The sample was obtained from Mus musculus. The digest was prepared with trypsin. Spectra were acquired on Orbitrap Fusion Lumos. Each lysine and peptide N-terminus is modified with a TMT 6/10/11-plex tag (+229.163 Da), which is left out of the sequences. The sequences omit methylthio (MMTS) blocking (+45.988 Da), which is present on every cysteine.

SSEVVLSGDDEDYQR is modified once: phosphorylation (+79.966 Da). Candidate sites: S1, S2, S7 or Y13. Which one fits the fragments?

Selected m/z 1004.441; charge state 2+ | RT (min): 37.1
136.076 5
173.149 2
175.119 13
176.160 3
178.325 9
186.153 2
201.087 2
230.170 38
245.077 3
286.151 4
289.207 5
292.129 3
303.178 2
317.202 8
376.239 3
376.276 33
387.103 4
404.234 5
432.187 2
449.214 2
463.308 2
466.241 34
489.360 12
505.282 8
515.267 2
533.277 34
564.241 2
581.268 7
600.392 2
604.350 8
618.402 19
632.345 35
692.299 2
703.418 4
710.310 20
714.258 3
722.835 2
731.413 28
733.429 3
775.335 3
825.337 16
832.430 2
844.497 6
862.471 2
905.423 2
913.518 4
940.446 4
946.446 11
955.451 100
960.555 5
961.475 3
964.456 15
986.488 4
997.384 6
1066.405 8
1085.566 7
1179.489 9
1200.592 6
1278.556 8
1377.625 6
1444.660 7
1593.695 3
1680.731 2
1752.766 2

Modification site S7, peptide SSEVVLS[+79.9663]GDDEDYQR. b3 at 533.277, b4 at 632.345 and b5 at 731.413 can be explained by S7 but not by S2. Ion evidence (b3 at 533.277, b4 at 632.345 and b5 at 731.413) fits S7, not S1. y3 at 466.241, y5 at 710.310 and y6 at 825.337: consistent with S7, not with Y13.

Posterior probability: 0.99
Fragment annotation:
imm(Y)	136.076
y1	175.119
tag ion	230.170
int DE	245.077
y2-NH3	286.151
a1	289.207
int YQ	292.129
y2	303.178
b1	317.202
a2	376.239
b2	404.234
y3-NH3	449.214
y3	466.241
a3	505.282
b3-H2O	515.267
b3	533.277
y4-NH3	564.241
y4	581.268
a4	604.350
b4	632.345
y5-H2O	692.299
a5	703.418
y5	710.310
b5	731.413
y6	825.337
b6	844.497
b7-H3PO4	913.518
p-H3PO4^2	955.451
y8	997.384
y9-H3PO4	1066.405
b9-H3PO4	1085.566
y10-H3PO4	1179.489
b10-H3PO4	1200.592
y11-H3PO4	1278.556
y12-H3PO4	1377.625
b12-H3PO4	1444.660
y14-H3PO4	1593.695